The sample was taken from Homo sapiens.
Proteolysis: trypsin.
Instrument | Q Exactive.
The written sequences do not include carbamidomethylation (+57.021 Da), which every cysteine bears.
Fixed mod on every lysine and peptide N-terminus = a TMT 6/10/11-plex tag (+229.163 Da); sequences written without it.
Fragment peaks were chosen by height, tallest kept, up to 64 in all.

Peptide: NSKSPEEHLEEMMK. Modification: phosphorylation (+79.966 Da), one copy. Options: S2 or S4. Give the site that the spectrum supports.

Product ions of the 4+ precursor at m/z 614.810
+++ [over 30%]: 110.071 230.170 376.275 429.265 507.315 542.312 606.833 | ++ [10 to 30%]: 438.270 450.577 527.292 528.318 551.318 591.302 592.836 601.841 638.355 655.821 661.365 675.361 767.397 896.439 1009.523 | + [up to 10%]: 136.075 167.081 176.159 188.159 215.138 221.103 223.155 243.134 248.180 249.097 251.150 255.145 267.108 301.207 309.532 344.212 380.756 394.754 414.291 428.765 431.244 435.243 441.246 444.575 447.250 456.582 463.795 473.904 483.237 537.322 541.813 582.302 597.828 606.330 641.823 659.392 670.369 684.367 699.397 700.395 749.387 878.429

S4 accounts for b3²⁺ at 394.754 and b2 at 431.244, which S2 cannot do. The site is S4, and the peptide is written NSKS[+79.9663]PEEHLEEMMK.

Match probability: 99%
Explained peaks: y1 (376.275), y2 (507.315), y3 (638.355), y4 (767.397), y5 (896.439), y6 (1009.523), b1 (344.212), b2 (431.244), b3²⁺ (394.754), b6²⁺ (591.302), b7²⁺ (655.821), b8³⁺ (483.237), y4-H2O (749.387), y5-H2O (878.429), b4-H3PO4²⁺ (429.265), b6-H3PO4²⁺ (542.312), b7-H3PO4²⁺ (606.833), b8-H3PO4²⁺ (675.361), int LE-CO (215.138), int HL-CO (223.155), int LE (243.134), int EH-H2O (249.097), int HL (251.150), int EH (267.108), immonium H (110.071), cleaved tag (230.170)